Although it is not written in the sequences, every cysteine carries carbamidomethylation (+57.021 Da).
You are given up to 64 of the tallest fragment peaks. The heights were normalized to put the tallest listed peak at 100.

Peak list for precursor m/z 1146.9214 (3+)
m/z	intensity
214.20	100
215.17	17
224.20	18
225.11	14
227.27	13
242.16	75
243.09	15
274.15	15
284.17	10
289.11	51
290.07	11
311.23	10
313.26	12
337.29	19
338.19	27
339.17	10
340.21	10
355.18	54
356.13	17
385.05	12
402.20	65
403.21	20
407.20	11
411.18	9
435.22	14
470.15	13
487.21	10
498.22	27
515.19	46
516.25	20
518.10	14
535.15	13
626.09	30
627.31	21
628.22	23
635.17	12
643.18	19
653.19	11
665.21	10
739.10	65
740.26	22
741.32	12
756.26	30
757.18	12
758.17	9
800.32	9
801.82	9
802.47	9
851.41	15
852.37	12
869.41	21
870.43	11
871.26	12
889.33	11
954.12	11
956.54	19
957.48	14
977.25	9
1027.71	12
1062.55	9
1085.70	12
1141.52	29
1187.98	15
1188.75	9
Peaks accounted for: 435.22 (y3), 635.17 (y5), 956.54 (y8), 1062.55 (y19 2+), 1187.98 (y21 2+), 242.16 (b2), 355.18 (b3), 515.19 (b4), 643.18 (b5), 756.26 (b6), 338.19 (b3-NH3), 498.22 (b4-NH3), 214.20 (a2), 487.21 (a4), 851.41 (b7-H2O or y7-H2O), 869.41 (y7 or b7), 356.13 (b3 iso1), 516.25 (b4 iso1), 757.18 (b6 iso1), 957.48 (y8 iso1)
Putative peptide: QILCQLLPVSYAFHSSLIDPAESAYAEFLR - fairly high, 90%
Mods: only the fixed ones
Formula: C158H240N38O46S
Share of listed intensity explained: 43%
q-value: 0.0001
Protein: Polyketide biosynthesis acyltransferase homolog PksD (pksD, O34877)
Position in protein: 188-217
Observed mass: 3437.742 Da
Order taken from the database: Q1-I2, L7-V9, S10-Y11, A12-E22, S23-Y25, A26-E27, F28-R30

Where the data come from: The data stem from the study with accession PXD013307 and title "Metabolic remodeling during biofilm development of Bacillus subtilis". Species of origin: Bacillus subtilis subsp. subtilis NCIB 3610 = ATCC 6051 = DSM 10. Experimental condition: strain: NCIB 3610; material: pellicle biofilm cells; time: 28 h. The proteins underwent trypsin digestion. Fragmentation method: HCD. Expect fragment mass errors of up to 0.5 m/z.